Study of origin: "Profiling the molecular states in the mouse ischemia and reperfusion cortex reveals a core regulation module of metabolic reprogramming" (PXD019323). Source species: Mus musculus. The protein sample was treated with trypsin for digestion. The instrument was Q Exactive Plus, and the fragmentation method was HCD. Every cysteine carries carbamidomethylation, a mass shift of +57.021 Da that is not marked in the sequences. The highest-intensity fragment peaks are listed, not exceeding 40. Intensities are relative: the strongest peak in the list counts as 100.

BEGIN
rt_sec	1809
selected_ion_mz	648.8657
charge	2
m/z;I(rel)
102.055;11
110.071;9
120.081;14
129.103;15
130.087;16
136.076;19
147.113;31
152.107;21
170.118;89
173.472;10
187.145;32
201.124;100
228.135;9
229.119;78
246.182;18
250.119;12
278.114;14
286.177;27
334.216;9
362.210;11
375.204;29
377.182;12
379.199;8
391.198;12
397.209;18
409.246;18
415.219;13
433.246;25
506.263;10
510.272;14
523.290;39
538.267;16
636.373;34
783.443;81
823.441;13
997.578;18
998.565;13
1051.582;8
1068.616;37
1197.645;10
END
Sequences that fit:
  VEAK[hydroxyisobutyryl]FINYVK, 90%
Mods: hydroxyisobutyrylation on K4; Chemical formula: C62H97N13O17; Explained intensity: 79%; Bond coverage: 9 of 9; From protein: Nucleophosmin (Npm1, Q61937); Protein's organism: Mus musculus; Measured neutral mass: 1295.717 Da; Stretches of unproven order: none
Fragment assignments: 102.055 = immonium E, 120.081 = immonium F, 129.103 = y1-18, 130.087 = y1-17, 136.076 = immonium Y, 147.113 = y1, 201.124 = a2, 228.135 = IN internal, 229.119 = b2, 246.182 = y2, 250.119 = NY-28 internal, 278.114 = NY internal, 286.177 = AK[hydroxyisobutyryl] internal, 334.216 = K[hydroxyisobutyryl]F-28 internal, 362.210 = K[hydroxyisobutyryl]F internal, 375.204 = FIN internal, 377.182 = NYV internal, 391.198 = INY internal, 397.209 = EAK[hydroxyisobutyryl]-18 internal, 409.246 = y3, 415.219 = EAK[hydroxyisobutyryl] internal, 433.246 = AK[hydroxyisobutyryl]F internal, 506.263 = y4-17, 523.290 = y4, 538.267 = FINY internal, 636.373 = y5, 783.443 = y6, 997.578 = y7, 1051.582 = y8-17, 1068.616 = y8, 1197.645 = y9